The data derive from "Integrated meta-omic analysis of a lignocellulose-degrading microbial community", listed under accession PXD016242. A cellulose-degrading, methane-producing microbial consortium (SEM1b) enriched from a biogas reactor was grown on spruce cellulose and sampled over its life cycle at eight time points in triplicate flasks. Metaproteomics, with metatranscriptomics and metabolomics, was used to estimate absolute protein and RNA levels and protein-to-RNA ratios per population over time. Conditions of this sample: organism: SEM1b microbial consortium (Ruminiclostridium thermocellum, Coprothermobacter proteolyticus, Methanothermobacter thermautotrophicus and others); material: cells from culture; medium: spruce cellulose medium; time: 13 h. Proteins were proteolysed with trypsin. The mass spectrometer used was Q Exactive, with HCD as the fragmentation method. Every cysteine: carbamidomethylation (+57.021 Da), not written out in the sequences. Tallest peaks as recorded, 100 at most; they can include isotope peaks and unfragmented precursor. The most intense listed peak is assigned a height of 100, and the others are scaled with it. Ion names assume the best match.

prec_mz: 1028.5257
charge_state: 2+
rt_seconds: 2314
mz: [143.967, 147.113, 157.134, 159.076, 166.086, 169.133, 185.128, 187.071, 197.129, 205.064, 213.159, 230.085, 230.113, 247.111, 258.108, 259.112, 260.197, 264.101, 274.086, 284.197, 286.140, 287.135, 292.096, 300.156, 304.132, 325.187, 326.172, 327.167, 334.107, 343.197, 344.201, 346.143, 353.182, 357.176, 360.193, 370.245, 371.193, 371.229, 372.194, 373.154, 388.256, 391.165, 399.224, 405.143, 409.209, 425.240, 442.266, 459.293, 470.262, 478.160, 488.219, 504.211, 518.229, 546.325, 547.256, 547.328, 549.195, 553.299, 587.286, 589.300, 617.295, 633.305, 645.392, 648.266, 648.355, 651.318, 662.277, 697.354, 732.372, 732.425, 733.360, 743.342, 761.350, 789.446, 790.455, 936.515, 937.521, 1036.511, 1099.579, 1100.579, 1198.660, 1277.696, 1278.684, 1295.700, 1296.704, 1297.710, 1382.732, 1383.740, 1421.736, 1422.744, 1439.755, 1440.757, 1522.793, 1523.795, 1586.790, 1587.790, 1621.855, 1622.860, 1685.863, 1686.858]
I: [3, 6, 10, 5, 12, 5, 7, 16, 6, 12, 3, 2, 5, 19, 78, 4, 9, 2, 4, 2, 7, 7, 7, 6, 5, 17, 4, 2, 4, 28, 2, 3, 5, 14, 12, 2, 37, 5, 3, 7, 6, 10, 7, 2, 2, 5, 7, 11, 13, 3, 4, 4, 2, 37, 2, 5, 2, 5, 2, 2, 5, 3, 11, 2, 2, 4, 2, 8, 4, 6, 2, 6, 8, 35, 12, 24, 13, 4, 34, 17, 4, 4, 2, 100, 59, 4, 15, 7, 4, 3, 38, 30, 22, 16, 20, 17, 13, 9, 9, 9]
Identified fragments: 147.113 (y1 +K), 260.197 (y2 +L), 388.256 (y3 +Q), 459.293 (y4 +A), 546.325 (y5 +S), 645.392 (y6 +V), 732.425 (y7 +S), 789.446 (y8 +G), 936.515 (y9 +F), 1099.579 (y10 +Y), 1295.700 (y12 +PV), 648.355 (y12^2), 1382.732 (y13 +S), 1439.755 (y14 +G), 1586.790 (y15 +M[Oxidation]), 1685.863 (y16 +V), 187.071 (b2 +AD), 258.108 (b3 +A), 371.193 (b4 +I), 470.262 (b5 +V), 617.295 (b6 +M[Oxidation]), 761.350 (b8 +GS), 370.245 (y3-H2O), 371.229 (y3-NH3), 442.266 (y4-NH3), 1277.696 (y12-H2O), 1278.684 (y12-NH3), 1421.736 (y14-H2O), 1522.793 (y15-CH4SO), 1621.855 (y16-CH4SO), 353.182 (b4-H2O), 553.299 (b6-CH4SO), 697.354 (b8-CH4SO), 743.342 (b8-H2O), 159.076 (a2), 230.113 (a3), 343.197 (a4), 589.300 (a6), 733.360 (a8), 157.134 (int. AI-CO), 169.133 (int. PV-CO), 185.128 (int. AI), 197.129 (int. PV), 205.064 (int. M[Oxidation]G), 213.159 (int. IV), 247.111 (int. VM[Oxidation]), 274.086 (int. M[Oxidation]GS-H2O), 284.197 (int. AIV), 287.135 (int. SAQ), 292.096 (int. M[Oxidation]GS), 300.156 (int. DAI), 304.132 (int. VM[Oxidation]G), 360.193 (int. IVM[Oxidation]), 391.165 (int. VM[Oxidation]GS), 399.224 (int. DAIV), 651.318 (int. PVYFGS), 259.112 (b3+i), 344.201 (a4+i), 372.194 (b4+i), 547.328 (y5+i), 790.455 (y8+i), 937.521 (y9+i), 1100.579 (y10+i), 1296.704 (y12+i), 1297.710 (y12+2i), 1383.740 (y13+i), 1422.744 (y14-H2O+i), 1440.757 (y14+i), 1523.795 (y15-CH4SO+i), 1587.790 (y15+i), 1622.860 (y16-CH4SO+i), 1686.858 (y16+i)
Hits:
1) ADAIVM[Oxidation]GSPVYFGSVSAQLK	almost certain, 99%
Mods: oxidation on M6
Theoretical neutral mass: 2055.0347 Da
Mass error: +1.1 ppm
Explained intensity: 89%
Cleavages seen: 17 of 19
Source protein: NADPH-dependent FMN reductase (Cthe_0870, A3DDS5)
Residues: 78-97
Species: Acetivibrio thermocellus